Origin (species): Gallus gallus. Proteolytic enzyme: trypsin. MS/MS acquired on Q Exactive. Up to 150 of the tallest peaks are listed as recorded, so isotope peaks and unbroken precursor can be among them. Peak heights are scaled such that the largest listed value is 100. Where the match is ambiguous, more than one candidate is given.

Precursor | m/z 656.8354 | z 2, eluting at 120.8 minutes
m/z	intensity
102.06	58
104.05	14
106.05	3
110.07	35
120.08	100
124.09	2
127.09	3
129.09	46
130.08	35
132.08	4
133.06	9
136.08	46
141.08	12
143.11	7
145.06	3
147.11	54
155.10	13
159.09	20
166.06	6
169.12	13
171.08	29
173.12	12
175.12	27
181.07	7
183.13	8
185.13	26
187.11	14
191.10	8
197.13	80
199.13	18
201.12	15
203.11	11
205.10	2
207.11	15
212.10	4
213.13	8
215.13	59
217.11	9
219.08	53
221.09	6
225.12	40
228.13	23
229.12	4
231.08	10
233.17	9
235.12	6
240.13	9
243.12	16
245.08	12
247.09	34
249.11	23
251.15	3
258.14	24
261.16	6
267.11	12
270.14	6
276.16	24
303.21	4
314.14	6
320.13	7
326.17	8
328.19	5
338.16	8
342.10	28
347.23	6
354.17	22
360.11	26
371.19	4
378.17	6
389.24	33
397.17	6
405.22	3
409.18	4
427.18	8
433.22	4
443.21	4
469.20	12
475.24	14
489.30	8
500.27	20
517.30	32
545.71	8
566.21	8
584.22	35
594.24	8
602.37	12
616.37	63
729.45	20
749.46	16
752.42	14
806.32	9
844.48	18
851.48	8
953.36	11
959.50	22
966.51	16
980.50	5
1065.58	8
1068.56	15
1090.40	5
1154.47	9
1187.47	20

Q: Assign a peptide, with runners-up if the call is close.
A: [Gln->pyro-Glu]-QLEDDIVQLEK - secure, 99%

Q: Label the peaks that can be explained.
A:
Imm-E	102.06
y1	147.11
a2	197.13
b2-H2O	207.11
b2	225.12
y2-H2O	258.14
y2	276.16
a3	326.17
internal DIV	328.19
b3	354.17
internal QLE	371.19
y3	389.24
internal DDIV	443.21
y4-NH3	500.27
y4	517.30
b5-H2O	566.21
b5	584.22
y5	616.37
y6	729.45
y7	844.48
y8	959.50

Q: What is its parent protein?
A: Tropomyosin alpha-1 chain (Q90739), residues 38 to 48; number of other genes with the same peptide: 1.

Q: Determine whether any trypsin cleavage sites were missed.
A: Zero missed sites.

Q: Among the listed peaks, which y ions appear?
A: y1, y2, y3, y4, y5, y6, y7 and y8.

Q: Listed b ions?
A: b2, b3 and b5.